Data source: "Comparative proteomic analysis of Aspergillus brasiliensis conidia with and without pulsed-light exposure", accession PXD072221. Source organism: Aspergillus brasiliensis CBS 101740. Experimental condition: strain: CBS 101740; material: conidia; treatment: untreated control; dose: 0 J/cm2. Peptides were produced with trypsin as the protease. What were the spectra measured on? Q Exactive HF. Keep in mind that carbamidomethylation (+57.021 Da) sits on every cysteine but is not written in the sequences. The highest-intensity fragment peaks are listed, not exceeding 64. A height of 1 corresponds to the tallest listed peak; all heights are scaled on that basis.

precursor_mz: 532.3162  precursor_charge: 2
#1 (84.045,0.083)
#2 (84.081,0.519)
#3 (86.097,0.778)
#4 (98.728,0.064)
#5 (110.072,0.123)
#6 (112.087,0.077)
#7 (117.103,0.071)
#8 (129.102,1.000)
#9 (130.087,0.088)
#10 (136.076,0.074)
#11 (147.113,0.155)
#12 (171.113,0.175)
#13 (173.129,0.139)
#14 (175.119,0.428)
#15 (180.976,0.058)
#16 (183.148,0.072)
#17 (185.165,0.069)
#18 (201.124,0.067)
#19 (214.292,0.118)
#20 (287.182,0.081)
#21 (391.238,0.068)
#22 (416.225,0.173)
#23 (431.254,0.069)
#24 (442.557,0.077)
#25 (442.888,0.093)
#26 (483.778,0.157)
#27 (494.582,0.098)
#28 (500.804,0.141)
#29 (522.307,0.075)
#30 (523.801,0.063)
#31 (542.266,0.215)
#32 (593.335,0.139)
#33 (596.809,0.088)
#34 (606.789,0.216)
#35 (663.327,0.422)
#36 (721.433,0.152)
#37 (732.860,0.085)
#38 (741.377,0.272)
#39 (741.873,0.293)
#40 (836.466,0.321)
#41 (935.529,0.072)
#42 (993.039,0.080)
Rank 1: KVDKAYALR
Assignment confidence: firm, 99%
Runners-up: none found
PTMs: none; Formula: C48H82N14O13; Error: -0.7 ppm; Explained intensity: 35%; Taxon: Aspergillus brasiliensis; Order not shown by the fragments: Y6-L8
Fragment matches:
m/z 175.119: y1
m/z 522.307: y4
m/z 593.335: y5
m/z 721.433: y6
m/z 836.466: y7
m/z 935.529: y8
m/z 523.801: precursor-17(2+)
m/z 84.081: imm K-17
m/z 86.097: imm L/I
m/z 112.087: imm R-17
m/z 136.076: imm Y